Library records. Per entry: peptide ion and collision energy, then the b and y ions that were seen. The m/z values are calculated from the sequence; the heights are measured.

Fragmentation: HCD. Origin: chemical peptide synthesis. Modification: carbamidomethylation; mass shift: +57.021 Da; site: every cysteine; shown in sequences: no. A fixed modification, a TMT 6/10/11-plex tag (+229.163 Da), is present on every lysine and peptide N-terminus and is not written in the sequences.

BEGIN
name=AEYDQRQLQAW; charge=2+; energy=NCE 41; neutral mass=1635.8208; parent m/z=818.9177
M/Z  int  assignment
205.097  14  y1
276.134  4  y2
301.207  32  b1
430.250  49  b2
496.754  11  b6^2
560.783  6  b7^2
593.313  24  b3
681.354  4  b9^2
708.340  100  b4
801.437  6  y6
836.399  22  b5
929.495  62  y7
992.500  9  b6
1044.522  5  y8
1207.585  9  y9
1336.628  8  y10
END

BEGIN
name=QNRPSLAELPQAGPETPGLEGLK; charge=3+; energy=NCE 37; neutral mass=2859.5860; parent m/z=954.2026
M/Z  int  assignment
358.229  5  b1
376.276  91  y1
471.795  16  y7^2
489.360  16  y2
498.793  7  b7^2
522.319  7  y8^2
546.381  60  y3
563.314  65  b8^2
619.856  37  b9^2
628.373  14  b3
668.383  19  b10^2
675.424  33  y4
732.412  44  b11^2
767.931  19  b12^2
788.508  12  y5
796.441  33  b13^2
812.458  5  b5
845.529  19  y6
909.489  19  b15^2
942.582  100  y7
960.013  7  b16^2
1043.630  19  y8
1125.621  58  b8
1172.672  5  y9
1238.705  30  b9
1269.725  9  y10
1326.747  12  y11
1397.784  9  y12
1463.817  9  b11
1534.854  9  b12
1591.875  12  b13
END

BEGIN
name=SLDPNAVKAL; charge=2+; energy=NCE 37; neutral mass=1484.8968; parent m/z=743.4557
M/Z  int  assignment
317.202  19  b1
430.286  11  b2
545.313  100  b3
560.397  18  y3
642.390  18  b8^2
659.465  6  y4
677.908  8  b9^2
730.502  4  y5
756.409  4  b5
827.446  7  b6
844.545  2  y6
926.514  6  b7
941.598  40  y7
1056.625  3  y8
1169.709  2  y9
END

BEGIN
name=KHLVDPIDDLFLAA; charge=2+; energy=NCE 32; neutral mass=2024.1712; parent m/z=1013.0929
M/Z  int  assignment
161.092  1  y2
587.428  5  b1
631.405  8  b7^2
688.919  21  b8^2
724.487  3  b2
746.432  100  b9^2
802.974  71  b10^2
837.571  4  b3
876.508  43  b11^2
933.050  13  b12^2
936.639  6  b4
968.569  4  b13^2
1051.666  20  b5
1491.857  1  b9
END

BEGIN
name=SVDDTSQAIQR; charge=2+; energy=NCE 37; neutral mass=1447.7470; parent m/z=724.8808
M/Z  int  assignment
175.119  77  y1
303.178  14  y2
317.202  46  b1
416.271  26  b2
487.299  11  y4
517.249  12  y9^2
531.298  65  b3
615.357  7  y5
646.325  90  b4
702.389  15  y6
747.372  27  b5
803.437  100  y7
834.404  21  b6
918.464  59  y8
962.463  32  b7
1033.500  73  b8
1132.559  17  y10
1146.584  16  b9
1274.643  18  b10
END

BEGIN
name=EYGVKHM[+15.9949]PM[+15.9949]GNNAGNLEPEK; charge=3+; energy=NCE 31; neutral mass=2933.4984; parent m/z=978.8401
M/Z  int  assignment
359.213  12  b1
376.276  20  y1
505.318  1  y2
518.316  7  b5^2
522.276  5  b2
579.298  3  b3
586.845  30  b6^2
602.371  100  y3
660.363  37  b7^2
678.366  6  b4
708.889  2  b8^2
731.414  23  y4
782.407  4  b9^2
808.401  14  y13^2
810.918  2  b10^2
844.498  15  y5
867.939  5  b11^2
881.919  2  y14^2
950.448  4  y15^2
960.479  9  b13^2
988.990  3  b14^2
1015.562  26  y7
1035.624  10  b5
1046.011  5  b15^2
1086.599  11  y8
1102.553  7  b16^2
1129.077  1  y16^2
1167.075  17  b17^2
1172.683  15  b6
1200.642  6  y9
1207.122  2  y18^2
1280.122  3  b19^2
1288.654  3  y19^2
1314.685  3  y10
1319.718  10  b7
1371.707  6  y11
1615.795  6  y13
END

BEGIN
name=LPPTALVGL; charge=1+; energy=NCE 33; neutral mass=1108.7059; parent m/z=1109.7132
M/Z  int  assignment
343.254  40  b1
440.307  9  b2
638.407  6  b4
670.413  4  y7
709.445  15  b5
767.466  100  y8
822.529  18  b6
921.597  14  b7
978.619  4  b8
END

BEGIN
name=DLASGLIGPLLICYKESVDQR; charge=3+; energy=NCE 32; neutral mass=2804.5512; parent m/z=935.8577
M/Z  int  assignment
175.119  8  y1
303.178  100  y2
345.197  16  b1
418.204  2  y3
458.281  12  b2
517.273  1  y4
529.318  14  b3
545.806  1  y7^2
604.305  9  y5
616.350  9  b4
627.338  3  y8^2
673.372  18  b5
707.353  4  y9^2
733.348  4  y6
763.895  5  y10^2
786.456  36  b6
820.437  4  y11^2
899.540  33  b7
925.506  9  y13^2
954.017  18  y14^2
956.561  27  b8
1010.559  10  y15^2
1037.113  5  b15^2
1067.101  2  y16^2
1090.605  3  y7
1095.611  5  y17^2
1101.634  8  b16^2
1139.127  8  y18^2
1145.150  3  b17^2
1166.698  8  b10
1174.646  9  y19^2
1194.684  3  b18^2
1231.188  7  y20^2
1252.198  60  b19^2
1253.669  4  y8
1279.782  5  b11
1316.227  4  b20^2
1392.866  3  b12
1413.699  13  y9
1526.783  10  y10
1639.868  3  y11
1752.952  2  y12
1850.004  2  y13
1907.026  4  y14
END

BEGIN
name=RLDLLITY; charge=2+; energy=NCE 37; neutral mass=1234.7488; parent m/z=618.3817
M/Z  int  assignment
182.081  30  y1
283.129  37  y2
364.237  46  b4^2
386.271  4  b1
420.779  100  b5^2
477.321  40  b6^2
499.355  2  b2
527.845  16  b7^2
614.382  36  b3
727.466  41  b4
840.550  90  b5
953.635  21  b6
1054.682  2  b7
END